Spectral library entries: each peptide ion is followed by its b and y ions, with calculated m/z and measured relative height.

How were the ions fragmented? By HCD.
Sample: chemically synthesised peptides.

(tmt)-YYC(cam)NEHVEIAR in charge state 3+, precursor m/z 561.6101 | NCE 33
175.119 : 24 y1; 246.156 : 8 y2; 359.240 : 20 y3; 362.709 : 50 y6^2; 393.234 : 10 b1; 427.230 : 4 y7^2; 484.251 : 3 y8^2; 488.283 : 81 y4; 548.740 : 77 b6^2; 564.267 : 3 y9^2;
587.351 : 100 y5; 598.274 : 13 b7^2; 645.798 : 10 y10^2; 662.795 : 23 b8^2; 716.328 : 16 b3; 719.337 : 6 b9^2; 724.410 : 33 y6; 754.856 : 4 b10^2; 830.370 : 23 b4; 853.453 : 5 y7;
959.413 : 43 b5; 967.496 : 3 y8; 1127.526 : 1 y9

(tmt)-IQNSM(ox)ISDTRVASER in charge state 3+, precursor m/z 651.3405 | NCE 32
175.119 : 17 y1; 343.254 : 3 b1; 409.728 : 100 y7^2; 561.299 : 3 y5; 672.388 : 3 b4; 889.451 : 3 b14^2; 1134.566 : 7 b8

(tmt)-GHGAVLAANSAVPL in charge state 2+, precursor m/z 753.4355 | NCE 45
229.155 : 92 y2; 287.192 : 8 b1; 418.253 : 35 b7^2; 424.251 : 18 b2; 453.772 : 5 b8^2; 481.272 : 29 b3; 552.309 : 100 b4; 651.378 : 90 b5; 764.462 : 44 b6; 835.499 : 27 b7;
906.536 : 10 b8; 1020.579 : 5 b9; 1107.611 : 2 b10

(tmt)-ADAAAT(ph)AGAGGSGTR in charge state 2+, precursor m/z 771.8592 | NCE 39
175.119 : 26 y1; 276.167 : 3 y2; 301.207 : 25 b1; 333.188 : 3 y3; 416.234 : 100 b2; 420.220 : 4 y4; 477.242 : 5 y5; 487.271 : 34 b3; 534.263 : 9 y6; 558.308 : 42 b4;
605.300 : 7 y7; 629.346 : 24 b5; 662.322 : 15 y8; 733.359 : 42 y9; 1127.484 : 4 y13

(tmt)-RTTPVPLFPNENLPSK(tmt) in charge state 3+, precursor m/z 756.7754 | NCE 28
280.684 : 15 y3^2; 337.226 : 2 y4^2; 376.276 : 6 y1; 392.748 : 6 b5^2; 441.274 : 6 b6^2; 463.308 : 6 y2; 497.816 : 19 b7^2; 560.361 : 100 y3; 564.317 : 23 y8^2; 571.350 : 36 b8^2;
588.367 : 1 b3; 619.877 : 2 b9^2; 637.851 : 6 y9^2; 673.445 : 7 y4; 676.898 : 4 b10^2; 741.419 : 10 b11^2; 742.919 : 5 y11^2; 784.488 : 8 b5; 787.488 : 7 y5; 798.441 : 19 b12^2;
840.980 : 4 y13^2; 854.983 : 16 b13^2; 916.530 : 2 y6; 994.625 : 4 b7; 1030.573 : 1 y7; 1127.626 : 7 y8; 1141.693 : 8 b8

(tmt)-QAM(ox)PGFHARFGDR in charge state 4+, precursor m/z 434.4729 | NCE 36
120.081 : 10 imm. F; 175.119 : 42 y1; 286.816 : 2 y7^3; 347.167 : 3 y3; 358.229 : 64 b1; 361.191 : 5 y6^2; 387.197 : 3 y10^3; 429.266 : 100 b2; 429.720 : 9 y7^2; 494.236 : 10 y4;
503.254 : 13 y8^2; 531.765 : 22 y9^2; 576.301 : 9 b3; 580.291 : 48 y10^2

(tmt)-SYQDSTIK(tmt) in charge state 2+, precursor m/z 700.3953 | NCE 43
317.202 : 79 b1; 376.276 : 95 y1; 480.266 : 34 b2; 489.360 : 36 y2; 590.407 : 13 y3; 608.324 : 22 b3; 677.440 : 59 y4; 723.351 : 100 b4; 792.466 : 9 y5; 810.383 : 21 b5;
911.431 : 24 b6

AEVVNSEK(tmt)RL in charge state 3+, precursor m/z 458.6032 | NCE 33
201.087 : 27 b2; 300.155 : 4 b3; 323.234 : 7 y3^2; 387.755 : 1 y4^2; 431.271 : 6 y5^2; 488.293 : 37 y6^2; 537.827 : 62 y7^2; 587.361 : 100 y8^2; 651.883 : 16 y9^2

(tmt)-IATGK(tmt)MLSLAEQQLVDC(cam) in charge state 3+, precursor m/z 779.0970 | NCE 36
179.048 : 75 y1; 294.075 : 66 y2; 343.254 : 20 b1; 393.144 : 8 y3; 530.833 : 16 b6^2; 587.375 : 34 b7^2; 630.891 : 61 b8^2; 687.433 : 69 b9^2; 722.952 : 94 b10^2; 787.473 : 100 b11^2;
851.502 : 67 b12^2; 915.532 : 78 b13^2; 972.074 : 15 b14^2; 1060.659 : 6 b6

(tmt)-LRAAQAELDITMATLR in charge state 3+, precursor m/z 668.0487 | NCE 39
175.119 : 30 y1; 250.181 : 5 b2^2; 285.700 : 1 b3^2; 288.203 : 4 y2; 321.218 : 7 b4^2; 343.254 : 4 b1; 385.248 : 14 b5^2; 389.251 : 4 y3; 420.766 : 11 b6^2; 460.288 : 12 y4;
485.288 : 49 b7^2; 541.830 : 12 b8^2; 591.328 : 18 y5; 599.343 : 100 b9^2; 641.430 : 3 b4; 655.885 : 19 b10^2; 692.376 : 37 y6; 706.409 : 21 b11^2; 769.488 : 3 b5; 771.929 : 3 b12^2;
805.460 : 23 y7; 807.448 : 5 b13^2; 840.525 : 3 b6; 914.514 : 3 b15^2; 920.487 : 16 y8; 969.568 : 7 b7; 1033.571 : 8 y9; 1162.614 : 3 y10; 1197.679 : 5 b9; 1233.651 : 1 y11

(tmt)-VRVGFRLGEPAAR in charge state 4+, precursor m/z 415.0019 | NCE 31
175.119 : 2 y1; 207.627 : 3 y4^2; 243.174 : 1 b2^2; 317.193 : 2 y3; 414.246 : 9 y4; 415.254 : 100 b9^3; 447.605 : 1 b10^3; 471.284 : 3 b11^3; 494.963 : 2 b12^3; 537.296 : 2 y10^2;
586.830 : 1 y11^2